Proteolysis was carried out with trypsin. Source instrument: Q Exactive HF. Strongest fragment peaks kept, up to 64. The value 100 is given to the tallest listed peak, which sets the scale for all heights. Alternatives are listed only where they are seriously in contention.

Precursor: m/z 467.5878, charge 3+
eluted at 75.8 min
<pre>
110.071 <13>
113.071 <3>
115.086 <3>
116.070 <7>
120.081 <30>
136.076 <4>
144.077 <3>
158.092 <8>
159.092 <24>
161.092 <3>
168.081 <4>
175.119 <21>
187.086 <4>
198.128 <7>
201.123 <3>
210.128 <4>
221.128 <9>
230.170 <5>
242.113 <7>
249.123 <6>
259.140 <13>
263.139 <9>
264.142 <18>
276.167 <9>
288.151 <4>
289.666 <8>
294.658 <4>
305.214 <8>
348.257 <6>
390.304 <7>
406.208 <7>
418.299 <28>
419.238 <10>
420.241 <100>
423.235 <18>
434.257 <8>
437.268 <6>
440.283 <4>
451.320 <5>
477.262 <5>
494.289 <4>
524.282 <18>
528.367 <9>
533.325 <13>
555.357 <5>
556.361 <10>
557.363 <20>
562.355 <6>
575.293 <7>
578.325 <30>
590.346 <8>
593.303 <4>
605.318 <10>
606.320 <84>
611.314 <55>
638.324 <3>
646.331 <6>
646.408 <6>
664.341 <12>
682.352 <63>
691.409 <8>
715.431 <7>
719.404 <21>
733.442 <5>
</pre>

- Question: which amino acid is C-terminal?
  It is arginine (R).

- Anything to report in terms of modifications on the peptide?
  Yes, this peptide has a TMTpro tag on the N-terminus.

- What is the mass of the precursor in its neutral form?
  Using (m/z − 1.00728) × 3, the mass is 1399.742 Da.

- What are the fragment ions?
  120.081 → imm F
158.092 → y1-NH3
159.092 → imm W
175.119 → y1
221.128 → int(TF-CO)
249.123 → int(TF)
259.140 → y2-NH3
276.167 → y2
305.214 → tag ion
406.208 → y3-NH3
420.241 → b1
423.235 → y3
524.282 → y4
578.325 → a2
593.303 → y5-H2O
606.320 → b2
611.314 → y5
664.341 → y6-H2O
682.352 → y6
691.409 → a3
719.404 → b3

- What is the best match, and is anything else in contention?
  1. [+304.2071]-DWLASTFTR (0.99)

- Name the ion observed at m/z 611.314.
  m/z 611.314 is y5: the last 5 residues (STFTR), charge 1+.

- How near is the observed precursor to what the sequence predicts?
  The calculated value is m/z 467.5880, and the resulting error is -0.3 ppm.